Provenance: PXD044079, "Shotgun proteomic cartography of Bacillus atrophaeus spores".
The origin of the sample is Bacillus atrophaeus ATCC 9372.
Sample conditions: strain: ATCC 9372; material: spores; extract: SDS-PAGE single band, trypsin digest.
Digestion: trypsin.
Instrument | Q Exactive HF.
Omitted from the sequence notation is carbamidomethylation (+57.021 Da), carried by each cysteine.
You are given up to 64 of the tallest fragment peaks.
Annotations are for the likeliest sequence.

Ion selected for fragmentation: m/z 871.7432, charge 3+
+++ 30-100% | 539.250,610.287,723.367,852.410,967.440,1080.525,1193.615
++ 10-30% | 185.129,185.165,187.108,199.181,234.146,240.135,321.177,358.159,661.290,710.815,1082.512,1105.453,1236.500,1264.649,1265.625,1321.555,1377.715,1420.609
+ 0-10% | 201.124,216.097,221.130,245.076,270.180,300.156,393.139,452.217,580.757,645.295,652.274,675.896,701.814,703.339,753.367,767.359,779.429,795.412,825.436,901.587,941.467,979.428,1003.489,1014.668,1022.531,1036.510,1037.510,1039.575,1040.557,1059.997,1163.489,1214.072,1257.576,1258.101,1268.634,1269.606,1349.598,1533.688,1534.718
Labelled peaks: y2 +SK (234.146), y3 +S (321.177), y4 +M (452.217), y5 +S (539.250), y6 +A (610.287), y7 +L (723.367), y8 +E (852.410), y9 +D (967.440), y10 +I (1080.525), y11 +L (1193.615), y12 +A (1264.649), y13 +L (1377.715), y23 2+ (1214.072), y24 2+ +S (1257.576), b2 +VS (187.108), b11 (1105.453), b12 +M (1236.500), b13 +L (1349.598), b14 +A (1420.609), b14 2+ (710.815), b15 +L (1533.688), b15 2+ (767.359), b3-H2O (240.135), b14-H2O 2+ (701.814), int. LA (185.129), int. SAG (216.097), int. ED (245.076), int. IDE (358.159)
Candidate peptides:
1. VSAGEDDTSKDMLALIDELASMSSK (0.90)
PTMs: none | Precursor mass error: -4.6 ppm | Share of listed intensity explained: 66% | Cleavages seen: 15 of 24 | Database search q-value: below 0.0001 | Source protein: Alkyl hydroperoxide reductase subunit F (BATR1942_18040, A0ABM5M334) | Order not fixed by the main ion series: A3-D11, S24-K25